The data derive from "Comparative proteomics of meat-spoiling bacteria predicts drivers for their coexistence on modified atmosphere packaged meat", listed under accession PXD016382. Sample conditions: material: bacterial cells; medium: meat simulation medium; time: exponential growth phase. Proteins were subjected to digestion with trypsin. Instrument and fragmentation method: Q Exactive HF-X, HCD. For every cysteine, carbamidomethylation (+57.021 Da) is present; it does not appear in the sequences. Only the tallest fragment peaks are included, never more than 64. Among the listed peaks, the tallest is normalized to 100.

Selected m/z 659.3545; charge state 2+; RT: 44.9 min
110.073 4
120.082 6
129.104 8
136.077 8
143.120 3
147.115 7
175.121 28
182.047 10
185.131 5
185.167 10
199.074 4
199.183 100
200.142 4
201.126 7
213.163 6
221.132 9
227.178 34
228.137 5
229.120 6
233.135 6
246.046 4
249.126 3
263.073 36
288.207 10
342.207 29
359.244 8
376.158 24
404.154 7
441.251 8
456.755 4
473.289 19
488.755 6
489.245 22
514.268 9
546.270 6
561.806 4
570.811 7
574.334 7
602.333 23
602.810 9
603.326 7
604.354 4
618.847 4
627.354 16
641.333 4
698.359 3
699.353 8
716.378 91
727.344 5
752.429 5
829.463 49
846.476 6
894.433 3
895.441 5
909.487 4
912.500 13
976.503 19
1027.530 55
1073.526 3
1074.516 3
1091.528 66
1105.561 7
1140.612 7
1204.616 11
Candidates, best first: {"ILDM[Oxidation]INENALR": "firm"}
Modifications: oxidation on M4
Mass error: +14.1 ppm
Explained intensity: 82%
Cleavages seen: 10 of 10
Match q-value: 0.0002
Protein: DEAD-box ATP-dependent RNA helicase CshB (cshB, A0AAW9K4T5)
Residues the ladder does not order: none
Marked peaks:
- y1+, 175.121
- y2+, 288.207
- y3+, 359.244
- y4+, 473.289
- y7+, 829.463
- y8+, 976.503
- y8++, 488.755
- y9+, 1091.528
- y9++, 546.270
- y10+, 1204.616
- y10++, 602.810
- b2+, 227.178
- b3+, 342.207
- b4+, 489.245
- b5+, 602.333
- b6+, 716.378
- y6-NH3+, 699.353
- y8-CH4SO+, 912.500
- y8-CH4SO++, 456.755
- y9-CH4SO+, 1027.530
- y9-H2O+, 1073.526
- y9-CH4SO++, 514.268
- y10-CH4SO+, 1140.612
- y10-CH4SO++, 570.811
- b6-H2O+, 698.359
- a2+, 199.183
- a5+, 574.334
- precursor-CH4SO++, 627.354
- int(AL), 185.131
- int(IN-CO), 200.142
- int(LD-CO), 201.126
- int(IN), 228.137
- int(LD), 229.120
- int(DM[Oxidation]), 263.073
- int(LDM[Oxidation]), 376.158